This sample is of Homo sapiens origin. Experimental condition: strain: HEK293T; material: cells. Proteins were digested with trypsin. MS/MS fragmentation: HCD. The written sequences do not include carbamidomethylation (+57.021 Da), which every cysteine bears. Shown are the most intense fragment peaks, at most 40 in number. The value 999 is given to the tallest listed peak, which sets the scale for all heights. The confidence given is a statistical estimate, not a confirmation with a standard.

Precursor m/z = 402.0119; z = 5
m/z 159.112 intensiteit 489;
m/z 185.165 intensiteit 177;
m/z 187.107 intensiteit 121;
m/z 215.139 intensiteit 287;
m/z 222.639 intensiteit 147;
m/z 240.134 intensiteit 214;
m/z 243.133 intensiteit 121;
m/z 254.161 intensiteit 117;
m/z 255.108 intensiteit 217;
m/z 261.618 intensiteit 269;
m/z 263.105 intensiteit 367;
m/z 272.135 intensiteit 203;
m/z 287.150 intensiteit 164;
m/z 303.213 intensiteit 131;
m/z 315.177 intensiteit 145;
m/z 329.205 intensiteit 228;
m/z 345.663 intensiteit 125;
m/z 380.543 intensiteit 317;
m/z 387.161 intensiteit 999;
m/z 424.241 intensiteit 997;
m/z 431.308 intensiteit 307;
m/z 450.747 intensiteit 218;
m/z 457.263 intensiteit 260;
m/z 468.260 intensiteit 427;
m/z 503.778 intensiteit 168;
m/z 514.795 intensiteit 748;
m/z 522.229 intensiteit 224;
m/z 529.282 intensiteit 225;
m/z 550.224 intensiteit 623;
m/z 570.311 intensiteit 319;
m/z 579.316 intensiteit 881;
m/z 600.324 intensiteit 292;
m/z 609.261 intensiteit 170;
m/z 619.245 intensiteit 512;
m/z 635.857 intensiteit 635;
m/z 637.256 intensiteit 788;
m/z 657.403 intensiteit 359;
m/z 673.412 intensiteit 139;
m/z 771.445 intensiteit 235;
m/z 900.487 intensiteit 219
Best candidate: DRDYSVLEKENPEKRK
Certainty: confident, 99%
Intensity explained: 76%
Species: Homo sapiens
Residues the ladder does not order: D1-R2, P12-E13, R15-K16
Matched peaks: 387.161 b3, 424.241 y10 3+, 579.316 y9 2+, 637.256 b5, 514.795 y8 2+, 635.857 y10 2+, 550.224 b4, 619.245 b5-H2O, 159.112 int. SV-CO, 657.403 y5, 570.311 y9-H2O 2+, 431.308 y3, 215.139 int. LE-CO, 457.263 y11 3+, 771.445 y6, 329.205 y5 2+, 522.229 a4, 900.487 y7, 450.747 y7 2+, 255.108 b2-NH3, 272.135 b2, 609.261 a5, 303.213 y2, 187.107 int. SV, 243.133 int. LE